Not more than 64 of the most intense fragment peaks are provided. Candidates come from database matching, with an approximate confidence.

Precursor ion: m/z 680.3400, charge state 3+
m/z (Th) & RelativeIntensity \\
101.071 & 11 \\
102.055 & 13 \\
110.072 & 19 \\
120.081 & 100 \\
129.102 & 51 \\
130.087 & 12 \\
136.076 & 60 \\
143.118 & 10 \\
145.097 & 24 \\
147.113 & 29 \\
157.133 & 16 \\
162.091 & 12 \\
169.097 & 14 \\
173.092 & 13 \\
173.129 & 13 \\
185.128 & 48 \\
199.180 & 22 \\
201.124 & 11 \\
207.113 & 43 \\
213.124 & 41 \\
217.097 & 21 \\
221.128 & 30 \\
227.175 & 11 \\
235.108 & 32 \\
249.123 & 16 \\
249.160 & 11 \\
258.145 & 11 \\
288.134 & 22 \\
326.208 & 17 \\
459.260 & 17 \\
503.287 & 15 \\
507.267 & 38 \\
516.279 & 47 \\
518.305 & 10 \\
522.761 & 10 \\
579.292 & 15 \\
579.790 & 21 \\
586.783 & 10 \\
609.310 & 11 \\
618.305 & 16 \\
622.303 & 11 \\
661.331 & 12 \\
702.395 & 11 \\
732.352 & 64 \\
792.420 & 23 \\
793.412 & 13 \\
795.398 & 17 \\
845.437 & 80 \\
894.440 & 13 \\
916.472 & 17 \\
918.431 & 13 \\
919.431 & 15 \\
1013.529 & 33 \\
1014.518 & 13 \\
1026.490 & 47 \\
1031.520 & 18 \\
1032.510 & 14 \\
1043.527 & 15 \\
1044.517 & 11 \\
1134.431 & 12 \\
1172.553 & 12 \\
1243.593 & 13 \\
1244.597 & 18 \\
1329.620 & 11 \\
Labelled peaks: 147.113 = y1+; 503.287 = y4+; 618.305 = y5+; 732.352 = y6+; 845.437 = y7+; 916.472 = y8+; 1013.529 = y9+; 507.267 = y9++; 1329.620 = y12+; 235.108 = b2+; 1026.490 = b9+; 129.102 = y1-H2O+; 130.087 = y1-NH3+; 258.145 = y2-H2O+; 217.097 = b2-H2O+; 288.134 = b3-H2O+; 894.440 = b8-H2O+; 207.113 = a2+; 157.133 = int. AL-CO; 169.097 = int. PA; 185.128 = int. AL; 102.055 = immonium E; 120.081 = immonium F; 136.076 = immonium Y
Putative IDs:
1. FSAYIKN[+0.9840]SNPALNDNLEK, 65%
2. FSAYIKNSN[+0.9840]PALNDNLEK, 30%
Protein match: Chloride intracellular channel protein 1 (CLIC1, O00299)
Species: Homo sapiens
Neutral mass: 2037.998 Da

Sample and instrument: Sample species: Homo sapiens. The proteins underwent trypsin digestion. Method used for fragmentation: HCD.